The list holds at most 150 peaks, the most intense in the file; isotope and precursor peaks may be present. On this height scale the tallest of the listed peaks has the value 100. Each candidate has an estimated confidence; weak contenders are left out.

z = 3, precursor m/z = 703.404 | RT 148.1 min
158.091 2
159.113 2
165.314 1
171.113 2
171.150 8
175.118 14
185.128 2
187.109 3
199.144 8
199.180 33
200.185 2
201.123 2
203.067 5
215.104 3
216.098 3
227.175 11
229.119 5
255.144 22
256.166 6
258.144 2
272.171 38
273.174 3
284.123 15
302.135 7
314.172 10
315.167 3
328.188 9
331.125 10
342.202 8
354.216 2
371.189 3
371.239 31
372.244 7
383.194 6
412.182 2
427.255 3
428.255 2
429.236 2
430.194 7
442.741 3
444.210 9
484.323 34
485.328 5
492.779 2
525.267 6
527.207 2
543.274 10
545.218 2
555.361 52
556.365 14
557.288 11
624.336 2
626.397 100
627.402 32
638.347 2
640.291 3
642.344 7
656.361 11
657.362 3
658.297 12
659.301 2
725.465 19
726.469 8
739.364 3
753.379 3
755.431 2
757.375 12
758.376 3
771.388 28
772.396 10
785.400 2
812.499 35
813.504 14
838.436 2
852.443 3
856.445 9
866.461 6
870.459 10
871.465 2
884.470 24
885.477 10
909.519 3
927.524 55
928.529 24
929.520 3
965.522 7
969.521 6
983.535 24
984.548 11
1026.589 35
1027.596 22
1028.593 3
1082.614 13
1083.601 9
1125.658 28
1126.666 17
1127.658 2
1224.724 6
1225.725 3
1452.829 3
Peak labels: {"626.397": "y6", "927.524": "y9", "555.361": "y5", "272.171": "y2", "812.499": "y8", "1026.589": "y10", "484.323": "y4", "199.180": "a2", "627.402": "y6 isotope", "371.239": "y3", "771.388": "b8", "1125.658": "y11", "928.529": "y9 isotope", "884.470": "b9", "983.535": "b10", "1027.596": "y10 isotope", "255.144": "y2-NH3", "725.465": "y7", "1126.666": "y11 isotope", "284.123": "int(VDS-H2O)", "813.504": "y8 isotope", "556.365": "y5 isotope", "175.118": "y1", "1082.614": "b11", "227.175": "b2", "557.288": "b6", "656.361": "b7", "772.396": "b8 isotope", "314.172": "int(VVD)", "885.477": "b9 isotope", "331.125": "int(DSGA)", "328.188": "int(VDL)", "199.144": "int(VV)", "342.202": "b3", "171.150": "int(VV-CO)", "726.469": "y7 isotope", "965.522": "b10-H2O", "302.135": "int(VDS)", "372.244": "y3 isotope", "1224.724": "y12", "866.461": "b9-H2O", "256.166": "int(AAL)", "203.067": "int(DS)", "485.328": "y4 isotope", "229.119": "int(ID)", "315.167": "int(SGAV)", "427.255": "int(VDLV)", "753.379": "b8-H2O", "187.109": "int(SV)", "1225.725": "y12 isotope", "1028.593": "y10 2nd isotope", "216.098": "int(SGA)", "657.362": "b7 isotope", "273.174": "y2 isotope", "1452.829": "y14", "909.519": "y9-H2O", "215.104": "int(VD)", "171.113": "int(AV)", "638.347": "b7-H2O", "429.236": "b4", "159.113": "int(SV-CO)", "354.216": "y3-NH3", "200.185": "a2 isotope", "428.255": "int(VDLV) isotope", "158.091": "y1-NH3", "258.144": "int(SVA)", "201.123": "int(ID-CO)", "185.128": "int(AL)"}
Top candidate: LIDSGAVDLVVVDSVAALVPR
ID confidence: firm
Modifications: none | Chemical formula: C94H162N24O30 | Calculated mass: 2107.1889 Da | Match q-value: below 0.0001 | From protein: Protein RecA (recA, P27624) | Species: Streptococcus mutans | Order not fixed by the main ion series: G5-A6

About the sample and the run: The biological source of the sample is Streptococcus mutans serotype C. Conditions of this sample: material: cytoplasmic membrane; medium: Terleckyj defined medium; genotype: sfp deletion. Digestion was done with trypsin. Mass spectrometer used: Q Exactive HF.